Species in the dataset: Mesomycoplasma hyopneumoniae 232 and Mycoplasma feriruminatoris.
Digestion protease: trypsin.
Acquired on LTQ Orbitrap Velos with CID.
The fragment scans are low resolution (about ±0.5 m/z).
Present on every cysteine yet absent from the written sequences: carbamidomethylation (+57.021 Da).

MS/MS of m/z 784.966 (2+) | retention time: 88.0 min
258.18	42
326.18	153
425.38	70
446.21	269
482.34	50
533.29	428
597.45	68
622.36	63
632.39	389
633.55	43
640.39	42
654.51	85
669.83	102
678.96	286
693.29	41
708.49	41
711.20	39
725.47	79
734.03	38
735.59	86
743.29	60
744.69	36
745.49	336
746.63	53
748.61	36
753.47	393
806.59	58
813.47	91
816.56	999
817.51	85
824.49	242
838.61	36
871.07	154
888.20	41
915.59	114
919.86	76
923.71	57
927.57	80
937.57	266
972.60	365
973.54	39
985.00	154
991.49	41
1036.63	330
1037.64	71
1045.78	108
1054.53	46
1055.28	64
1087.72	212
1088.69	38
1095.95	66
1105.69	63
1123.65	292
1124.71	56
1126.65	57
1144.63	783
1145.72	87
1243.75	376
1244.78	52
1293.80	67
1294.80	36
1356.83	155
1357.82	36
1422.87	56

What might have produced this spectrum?
- VIIVGDGVALVSGIEK	99%

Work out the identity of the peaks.
446.21 -> y4, 533.29 -> y5 +S, 632.39 -> y6 +V, 745.49 -> y7 +L, 816.56 -> y8 +A, 915.59 -> y9 +V, 972.60 -> y10 +G, 1087.72 -> y11 +D, 1144.63 -> y12 +G, 1243.75 -> y13 +V, 622.36 -> y13++, 1356.83 -> y14 +I, 678.96 -> y14++, 326.18 -> b3 +VII, 425.38 -> b4 +V, 482.34 -> b5 +G, 597.45 -> b6 +D, 654.51 -> b7 +G, 753.47 -> b8 +V, 824.49 -> b9 +A, 937.57 -> b10 +L, 1036.63 -> b11 +V, 1123.65 -> b12 +S, 1293.80 -> b14 +GI, 1422.87 -> b15 +E, 258.18 -> y2-H2O, 1126.65 -> y12-H2O, 669.83 -> y14-H2O++, 806.59 -> b9-H2O, 1105.69 -> b12-H2O, 725.47 -> a8, 735.59 -> y15++ or b8-H2O, 633.55 -> y6 M+1, 746.63 -> y7 M+1, 817.51 -> y8 M+1, 973.54 -> y10 M+1, 1037.64 -> b11 M+1, 1088.69 -> y11 M+1, 1124.71 -> b12 M+1, 1145.72 -> y12 M+1, 1244.78 -> y13 M+1, 1294.80 -> b14 M+1, 1357.82 -> y14 M+1

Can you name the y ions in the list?
y4, y5, y6, y7, y8, y9, y10, y11, y12, y13 and y14.

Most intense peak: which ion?
That's y8 at m/z 816.56, in other words the last 8 residues (ALVSGIEK), charge 1+.